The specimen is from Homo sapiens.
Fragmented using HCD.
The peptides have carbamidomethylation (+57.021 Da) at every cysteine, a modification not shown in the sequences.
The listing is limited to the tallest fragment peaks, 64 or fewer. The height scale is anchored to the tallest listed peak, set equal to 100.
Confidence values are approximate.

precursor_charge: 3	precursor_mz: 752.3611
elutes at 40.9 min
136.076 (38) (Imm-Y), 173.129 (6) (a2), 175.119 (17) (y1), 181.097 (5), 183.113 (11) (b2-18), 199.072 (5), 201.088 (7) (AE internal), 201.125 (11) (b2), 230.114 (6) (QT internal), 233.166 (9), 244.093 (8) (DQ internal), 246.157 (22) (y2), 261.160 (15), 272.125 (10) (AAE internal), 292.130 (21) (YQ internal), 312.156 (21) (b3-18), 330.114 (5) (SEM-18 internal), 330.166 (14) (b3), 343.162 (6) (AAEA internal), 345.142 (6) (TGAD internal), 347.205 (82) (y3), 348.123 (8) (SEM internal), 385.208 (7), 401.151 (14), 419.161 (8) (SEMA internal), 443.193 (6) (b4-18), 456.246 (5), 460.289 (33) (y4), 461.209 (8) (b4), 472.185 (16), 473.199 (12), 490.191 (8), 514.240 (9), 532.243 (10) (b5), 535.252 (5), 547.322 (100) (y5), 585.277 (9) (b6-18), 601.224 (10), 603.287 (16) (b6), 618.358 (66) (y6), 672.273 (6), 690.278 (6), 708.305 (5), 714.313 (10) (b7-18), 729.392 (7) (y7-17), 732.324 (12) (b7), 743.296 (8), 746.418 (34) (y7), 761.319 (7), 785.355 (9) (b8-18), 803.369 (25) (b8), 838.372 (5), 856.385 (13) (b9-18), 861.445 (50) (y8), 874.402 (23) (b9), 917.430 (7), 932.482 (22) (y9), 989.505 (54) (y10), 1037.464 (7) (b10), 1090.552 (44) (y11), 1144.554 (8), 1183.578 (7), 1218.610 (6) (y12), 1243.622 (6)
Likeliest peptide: LSEMAAEAAYQTGADQASITAR (confident, 99%)
Precursor error: +3.5 ppm | Intensity explained: 83% | Bond coverage: 20 of 21 | Protein match: Diablo IAP-binding mitochondrial protein (DIABLO, Q9NR28) | Organism: Homo sapiens